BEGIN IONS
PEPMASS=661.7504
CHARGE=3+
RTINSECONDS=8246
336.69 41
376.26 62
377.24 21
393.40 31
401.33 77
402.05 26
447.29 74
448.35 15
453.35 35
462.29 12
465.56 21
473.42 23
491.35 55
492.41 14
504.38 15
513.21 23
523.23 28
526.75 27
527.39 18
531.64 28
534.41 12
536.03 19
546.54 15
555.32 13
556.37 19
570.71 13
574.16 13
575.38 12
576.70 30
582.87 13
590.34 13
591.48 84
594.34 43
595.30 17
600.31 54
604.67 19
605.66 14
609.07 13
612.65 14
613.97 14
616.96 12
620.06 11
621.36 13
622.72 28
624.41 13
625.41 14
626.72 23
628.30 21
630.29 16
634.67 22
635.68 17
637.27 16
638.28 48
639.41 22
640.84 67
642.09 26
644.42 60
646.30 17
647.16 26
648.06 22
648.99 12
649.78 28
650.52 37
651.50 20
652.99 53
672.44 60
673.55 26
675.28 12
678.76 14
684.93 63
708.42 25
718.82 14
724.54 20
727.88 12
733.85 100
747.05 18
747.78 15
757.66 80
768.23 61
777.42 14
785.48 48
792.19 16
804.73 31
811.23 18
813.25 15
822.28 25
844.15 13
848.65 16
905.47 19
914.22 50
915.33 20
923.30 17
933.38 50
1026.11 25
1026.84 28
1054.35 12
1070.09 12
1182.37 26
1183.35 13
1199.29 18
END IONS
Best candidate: (tmt)-VK(tmt)DQPLSLTLAALR
Posterior probability: 0.75
Observed mass: 1982.229 Da
Peak identities:
644.42: y6
757.66: y7
401.33: b3++
613.97: b7++
777.42: b10++
813.25: b11++
848.65: b12++

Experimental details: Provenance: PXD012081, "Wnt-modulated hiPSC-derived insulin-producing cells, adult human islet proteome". Biological source: Homo sapiens. Sample conditions: run type: fraction series; material: hiPSC-derived pancreatic endocrine cells and adult pancreatic islets (mixed in TMT pool); extract: basic pH reversed-phase peptide fraction. The protein sample was treated with trypsin for digestion. The instrument in this experiment was Orbitrap Fusion; ions were fragmented by CID. Fragment masses are of low resolution, good to about 0.5 m/z.